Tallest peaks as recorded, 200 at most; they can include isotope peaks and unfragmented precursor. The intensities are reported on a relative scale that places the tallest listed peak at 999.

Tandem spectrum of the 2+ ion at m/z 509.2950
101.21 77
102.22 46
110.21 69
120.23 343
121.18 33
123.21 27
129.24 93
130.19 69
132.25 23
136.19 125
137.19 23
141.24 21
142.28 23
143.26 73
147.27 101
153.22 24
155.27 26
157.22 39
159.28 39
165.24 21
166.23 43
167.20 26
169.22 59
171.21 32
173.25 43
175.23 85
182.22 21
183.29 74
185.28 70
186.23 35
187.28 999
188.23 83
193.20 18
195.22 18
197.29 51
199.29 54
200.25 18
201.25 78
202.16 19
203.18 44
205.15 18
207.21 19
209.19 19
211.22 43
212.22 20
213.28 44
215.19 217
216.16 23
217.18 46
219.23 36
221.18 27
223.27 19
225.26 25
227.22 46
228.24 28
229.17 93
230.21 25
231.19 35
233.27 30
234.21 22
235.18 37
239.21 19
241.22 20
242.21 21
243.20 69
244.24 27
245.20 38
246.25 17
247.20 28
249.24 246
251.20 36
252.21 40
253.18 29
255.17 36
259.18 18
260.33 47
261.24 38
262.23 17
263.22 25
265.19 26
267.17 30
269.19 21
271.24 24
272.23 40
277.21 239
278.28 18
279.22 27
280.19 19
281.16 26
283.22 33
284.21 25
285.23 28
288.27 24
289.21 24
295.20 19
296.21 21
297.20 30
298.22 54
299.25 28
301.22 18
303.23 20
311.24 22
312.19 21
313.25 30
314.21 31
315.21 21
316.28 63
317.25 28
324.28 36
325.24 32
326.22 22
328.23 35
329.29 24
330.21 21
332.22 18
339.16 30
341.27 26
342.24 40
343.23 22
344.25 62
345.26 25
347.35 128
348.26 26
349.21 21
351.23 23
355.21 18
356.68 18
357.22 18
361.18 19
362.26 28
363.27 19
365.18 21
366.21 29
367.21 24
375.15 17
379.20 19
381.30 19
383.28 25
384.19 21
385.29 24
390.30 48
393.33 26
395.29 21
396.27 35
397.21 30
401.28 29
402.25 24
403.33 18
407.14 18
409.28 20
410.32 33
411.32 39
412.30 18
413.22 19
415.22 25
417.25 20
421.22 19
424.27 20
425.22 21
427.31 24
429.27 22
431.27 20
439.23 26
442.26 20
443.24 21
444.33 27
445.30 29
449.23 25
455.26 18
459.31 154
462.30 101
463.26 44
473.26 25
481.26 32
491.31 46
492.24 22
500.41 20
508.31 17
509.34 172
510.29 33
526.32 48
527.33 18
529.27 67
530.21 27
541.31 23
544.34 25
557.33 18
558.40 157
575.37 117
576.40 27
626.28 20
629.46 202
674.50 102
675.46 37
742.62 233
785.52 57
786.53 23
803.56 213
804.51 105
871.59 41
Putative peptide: TLEVLDSLK
Confidence: very strong, 99%
Could also be: nothing close
Formula: C45H80N10O16; Bond coverage: 7 of 8; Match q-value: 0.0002; Source protein: T-complex protein 1 subunit zeta (LOC551295, A0A7M7ML72); Organism: Apis mellifera; Precursor neutral mass: 1016.575 Da
Assigned peaks: 147.27 y1+, 260.33 y2+, 347.35 y3+, 462.30 y4+, 575.37 y5+, 674.50 y6+, 803.56 y7+, 215.19 b2+, 344.25 b3+, 871.59 b8+, 129.24 y1-H2O+, 558.40 y5-NH3+, 187.28 a2+, 316.28 a3+, 576.40 y5+ iso1, 675.46 y6+ iso1, 804.51 y7+ iso1

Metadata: Sampled organism(s): Apis mellifera. Conditions of this sample: material: hemocytes; extract: cell-surface tryptic shaving peptides. Protein cleavage by trypsin. Acquisition: HCD on Orbitrap Exploris 240. Fragment m/z values are accurate only to about 0.5.